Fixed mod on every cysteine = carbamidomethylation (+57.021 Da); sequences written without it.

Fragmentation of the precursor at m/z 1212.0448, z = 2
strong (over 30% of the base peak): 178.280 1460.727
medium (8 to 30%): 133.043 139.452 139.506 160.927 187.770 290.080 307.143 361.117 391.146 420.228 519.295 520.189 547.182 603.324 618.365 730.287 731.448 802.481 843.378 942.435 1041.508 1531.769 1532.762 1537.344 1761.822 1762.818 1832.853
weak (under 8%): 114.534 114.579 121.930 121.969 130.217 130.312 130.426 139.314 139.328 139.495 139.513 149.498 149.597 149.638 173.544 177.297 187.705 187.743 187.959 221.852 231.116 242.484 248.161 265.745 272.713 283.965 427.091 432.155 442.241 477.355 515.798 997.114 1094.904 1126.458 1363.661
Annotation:
307.143 y2
420.228 y3
519.295 y4
618.365 y5
731.448 y6
802.481 y7
1363.661 y12
1460.727 y13
1531.769 y14
1761.822 y16
1832.853 y17
231.116 b2
391.146 b3
520.189 b4
361.117 int. CEA
432.155 int. CEAA
133.043 imm(C(cam))
1532.762 y14 isotope
1762.818 y16 isotope
Top hit: MVCEAADDAPSSEEEAIVVLCK
Certainty: 99%
Also possible: none in contention
Mods: only the fixed ones
Chemical formula: C99H163N25O39S3
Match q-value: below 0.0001
From protein: Nucleolar pre-ribosomal-associated protein 1 (URB1, O60287)
Position in protein: 2241-2262
Organism: Homo sapiens

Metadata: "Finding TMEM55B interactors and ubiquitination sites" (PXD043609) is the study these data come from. Derived from Homo sapiens. Experimental condition: strain: U2OS; material: cells; genotype: overexpression of TMEM55B-GFP; extract: GFP immunoprecipitation, gel bands. Digestion enzyme: trypsin. Which instrument and fragmentation? Orbitrap Fusion Lumos and HCD.